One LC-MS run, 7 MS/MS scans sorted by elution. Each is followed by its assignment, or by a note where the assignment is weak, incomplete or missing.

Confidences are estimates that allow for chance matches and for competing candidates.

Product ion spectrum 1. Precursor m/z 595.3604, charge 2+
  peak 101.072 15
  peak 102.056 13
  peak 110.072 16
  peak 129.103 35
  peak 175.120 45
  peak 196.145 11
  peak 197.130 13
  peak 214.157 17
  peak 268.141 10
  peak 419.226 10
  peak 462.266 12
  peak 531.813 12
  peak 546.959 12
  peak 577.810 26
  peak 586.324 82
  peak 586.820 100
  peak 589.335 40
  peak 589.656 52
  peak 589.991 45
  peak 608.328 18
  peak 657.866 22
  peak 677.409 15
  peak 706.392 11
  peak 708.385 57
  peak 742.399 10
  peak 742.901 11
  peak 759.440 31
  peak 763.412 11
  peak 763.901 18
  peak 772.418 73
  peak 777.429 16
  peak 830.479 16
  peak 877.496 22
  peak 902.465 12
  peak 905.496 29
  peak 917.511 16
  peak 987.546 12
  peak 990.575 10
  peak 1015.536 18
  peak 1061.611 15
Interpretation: KAIAEGKLFGR
Chance of being right: 90%
Close rivals: none found
Monoisotopic mass: 1188.6979 Da
Share of listed intensity explained: 12%
Protein's organism: Acididesulfobacillus acetoxydans
Neutral mass: 1188.706 Da
Assigned peaks:
- y1+, 175.120
- y6+, 677.409
- y8+, 877.496
- y9+, 990.575
- y10+, 1061.611
- imm E, 102.056

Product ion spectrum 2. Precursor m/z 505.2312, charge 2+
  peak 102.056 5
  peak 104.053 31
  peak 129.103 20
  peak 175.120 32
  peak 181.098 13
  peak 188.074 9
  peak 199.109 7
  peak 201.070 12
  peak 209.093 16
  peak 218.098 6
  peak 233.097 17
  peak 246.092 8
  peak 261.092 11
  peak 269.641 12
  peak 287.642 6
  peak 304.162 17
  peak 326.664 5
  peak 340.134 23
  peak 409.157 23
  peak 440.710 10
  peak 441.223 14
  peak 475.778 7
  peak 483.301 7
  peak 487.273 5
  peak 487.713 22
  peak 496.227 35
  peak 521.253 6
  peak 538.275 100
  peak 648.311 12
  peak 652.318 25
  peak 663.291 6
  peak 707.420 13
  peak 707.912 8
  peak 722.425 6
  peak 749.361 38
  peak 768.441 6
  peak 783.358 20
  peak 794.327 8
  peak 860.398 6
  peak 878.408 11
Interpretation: METGTWER
Chance of being right: 90%
Close rivals: none found
Monoisotopic mass: 1008.4335 Da
Share of listed intensity explained: 34%
Protein's organism: Acididesulfobacillus acetoxydans
Neutral mass: 1008.448 Da
Assigned peaks:
- y1+, 175.120
- y2+, 304.162
- y5+, 648.311
- y6+, 749.361
- y7+, 878.408
- b2+, 261.092
- y7-H2O+, 860.398
- a2+, 233.097
- prec-H2O++, 496.227
- imm E, 102.056
- imm M, 104.053

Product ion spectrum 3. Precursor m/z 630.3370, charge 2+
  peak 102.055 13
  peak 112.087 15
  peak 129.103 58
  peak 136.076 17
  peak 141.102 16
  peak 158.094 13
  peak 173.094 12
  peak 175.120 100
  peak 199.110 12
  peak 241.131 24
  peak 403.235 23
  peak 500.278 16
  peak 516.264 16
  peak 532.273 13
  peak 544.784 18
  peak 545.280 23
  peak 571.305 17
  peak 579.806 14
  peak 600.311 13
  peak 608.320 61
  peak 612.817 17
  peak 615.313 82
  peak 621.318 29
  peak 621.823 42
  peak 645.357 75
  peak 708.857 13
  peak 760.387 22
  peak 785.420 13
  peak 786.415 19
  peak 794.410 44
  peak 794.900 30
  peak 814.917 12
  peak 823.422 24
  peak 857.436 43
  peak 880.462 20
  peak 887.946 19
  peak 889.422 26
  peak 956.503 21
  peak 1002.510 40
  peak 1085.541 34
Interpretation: TRLEDLEVER
Chance of being right: 99%
Close rivals: none found
Monoisotopic mass: 1258.6517 Da
Share of listed intensity explained: 59%
Protein's organism: Acididesulfobacillus acetoxydans
Neutral mass: 1258.659 Da
Assigned peaks:
- y1+, 175.120
- y3+, 403.235
- y4+, 532.273
- y5+, 645.357
- y6+, 760.387
- y7+, 889.422
- y8+, 1002.510
- y9++, 579.806
- b4+, 500.278
- b5+, 615.313
- b7+, 857.436
- b8+, 956.503
- b9+, 1085.541
- y1-NH3+, 158.094
- y9-NH3++, 571.305
- b2-NH3+, 241.131
- prec-H2O++, 621.318
- prec-NH3++, 621.823
- imm E, 102.055
- imm R-NH3, 112.087

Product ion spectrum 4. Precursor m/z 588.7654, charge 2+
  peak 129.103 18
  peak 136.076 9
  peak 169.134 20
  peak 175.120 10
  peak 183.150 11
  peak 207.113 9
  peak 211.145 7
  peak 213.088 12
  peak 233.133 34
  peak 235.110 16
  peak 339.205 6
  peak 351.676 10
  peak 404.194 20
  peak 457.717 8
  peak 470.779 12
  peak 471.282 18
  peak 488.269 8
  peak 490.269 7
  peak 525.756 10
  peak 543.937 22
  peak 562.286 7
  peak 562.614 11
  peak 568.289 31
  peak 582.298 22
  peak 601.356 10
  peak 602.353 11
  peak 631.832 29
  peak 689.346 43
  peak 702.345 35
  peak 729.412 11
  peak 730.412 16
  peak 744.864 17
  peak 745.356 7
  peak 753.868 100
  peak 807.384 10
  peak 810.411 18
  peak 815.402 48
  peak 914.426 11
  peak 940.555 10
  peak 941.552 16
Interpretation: DFPDPDISDR
Chance of being right: 90%
Close rivals: none found
Monoisotopic mass: 1175.5095 Da
Share of listed intensity explained: 13%
Protein's organism: Acididesulfobacillus acetoxydans
Neutral mass: 1175.516 Da
Assigned peaks:
- y1+, 175.120
- y4+, 490.269
- y6+, 702.345
- y6++, 351.676
- y8+, 914.426
- y8++, 457.717
- a2+, 235.110

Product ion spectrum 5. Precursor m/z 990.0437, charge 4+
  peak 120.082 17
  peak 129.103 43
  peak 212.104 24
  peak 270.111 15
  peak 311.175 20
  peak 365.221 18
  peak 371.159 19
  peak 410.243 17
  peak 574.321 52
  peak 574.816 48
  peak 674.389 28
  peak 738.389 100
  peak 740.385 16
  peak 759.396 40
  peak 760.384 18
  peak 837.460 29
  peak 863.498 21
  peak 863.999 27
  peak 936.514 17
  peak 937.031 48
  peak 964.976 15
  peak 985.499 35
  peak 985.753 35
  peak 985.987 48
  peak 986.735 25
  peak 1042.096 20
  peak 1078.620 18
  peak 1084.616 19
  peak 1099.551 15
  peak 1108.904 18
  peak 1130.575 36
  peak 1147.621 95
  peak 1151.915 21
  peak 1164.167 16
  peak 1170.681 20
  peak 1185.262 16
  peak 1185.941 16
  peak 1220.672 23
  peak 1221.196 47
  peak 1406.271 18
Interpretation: SKLSTAVQELIAKQEVFPIATANPDGTPNVVPM(+15.99)TFVK
Chance of being right: 90%
Close rivals: none found
Monoisotopic mass: 3956.0969 Da
Share of listed intensity explained: 65%
Protein's organism: Acididesulfobacillus acetoxydans
Neutral mass: 3956.146 Da
Assigned peaks:
- y6+, 738.389
- y7+, 837.460
- y8+, 936.514
- y10+, 1147.621
- y10++, 574.321
- y14++, 759.396
- b11+, 1170.681
- b16++, 863.498
- b17++, 937.031
- b19++, 1042.096
- b23++, 1220.672
- y1-H2O+, 129.103
- y6-CH4SO+, 674.389
- y19-H2O++, 985.499
- y19-NH3++, 985.987
- internal NP, 212.104
- internal PDG, 270.111
- internal PNV, 311.175
- internal PDGT, 371.159
- internal PNVV, 410.243
- imm F, 120.082
- b16++ isotope, 863.999

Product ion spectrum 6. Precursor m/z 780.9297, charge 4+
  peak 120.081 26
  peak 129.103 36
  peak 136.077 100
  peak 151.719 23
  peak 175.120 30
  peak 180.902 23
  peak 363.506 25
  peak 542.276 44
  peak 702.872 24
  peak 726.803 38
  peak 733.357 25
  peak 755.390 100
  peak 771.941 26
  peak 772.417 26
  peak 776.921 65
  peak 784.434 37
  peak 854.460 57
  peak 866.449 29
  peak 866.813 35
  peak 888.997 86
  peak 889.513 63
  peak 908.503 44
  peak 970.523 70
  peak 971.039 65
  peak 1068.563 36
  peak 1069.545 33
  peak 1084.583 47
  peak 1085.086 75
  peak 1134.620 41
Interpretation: IAVLDRTKEPGSLGEPLYLDVVNVFYGR
Chance of being right: 90%
Close rivals: none found
Monoisotopic mass: 3119.6655 Da
Share of listed intensity explained: 50%
Protein's organism: Acididesulfobacillus acetoxydans
Neutral mass: 3119.690 Da
Assigned peaks:
- y1+, 175.120
- y4+, 542.276
- y6+, 755.390
- y7+, 854.460
- y9+, 1068.563
- b17++, 888.997
- b18++, 970.523
- b20++, 1084.583
- imm F, 120.081
- imm Y, 136.077
- b20++ isotope, 1085.086

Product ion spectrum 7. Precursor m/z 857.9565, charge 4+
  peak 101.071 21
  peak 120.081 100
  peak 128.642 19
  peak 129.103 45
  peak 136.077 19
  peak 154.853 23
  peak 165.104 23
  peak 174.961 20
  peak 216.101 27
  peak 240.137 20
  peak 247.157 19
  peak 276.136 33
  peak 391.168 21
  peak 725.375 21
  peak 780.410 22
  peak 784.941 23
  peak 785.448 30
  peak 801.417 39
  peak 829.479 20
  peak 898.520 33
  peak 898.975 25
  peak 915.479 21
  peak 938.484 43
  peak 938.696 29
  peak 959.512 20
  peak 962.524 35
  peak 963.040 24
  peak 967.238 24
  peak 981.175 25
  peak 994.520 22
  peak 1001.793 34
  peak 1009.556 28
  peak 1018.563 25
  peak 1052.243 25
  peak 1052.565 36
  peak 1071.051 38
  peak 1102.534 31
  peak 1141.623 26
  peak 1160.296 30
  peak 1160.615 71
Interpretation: FQDALKQQGMTEQELLDFLALYQKVSTGVK
Chance of being right: 60%
Close rivals: none found
Neutral mass: 3427.797 Da
Assigned peaks:
- y9+, 1009.556
- y14++, 784.941
- y17++, 962.524
- y20++, 1141.623
- b2+, 276.136
- b3+, 391.168
- b8+, 959.512
- y1-H2O+, 129.103
- y8-NH3+, 829.479
- imm Q, 101.071
- imm F, 120.081
- imm Y, 136.077
- y14++ isotope, 785.448

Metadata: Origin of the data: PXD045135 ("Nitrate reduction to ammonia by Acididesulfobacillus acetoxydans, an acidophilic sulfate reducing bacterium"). The sample analysed here came from Acididesulfobacillus acetoxydans. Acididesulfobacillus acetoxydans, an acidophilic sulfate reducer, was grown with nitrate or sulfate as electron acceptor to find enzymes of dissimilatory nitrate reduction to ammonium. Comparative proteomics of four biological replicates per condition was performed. Sample details: strain: DSM 29876; material: cells; medium: anoxic basal medium with glycerol and yeast extract; time: mid-exponential phase; treatment: sulfate as electron acceptor (20 mM sulfate). The proteins were cleaved with trypsin. Which instrument and fragmentation? Orbitrap Exploris 480 and HCD.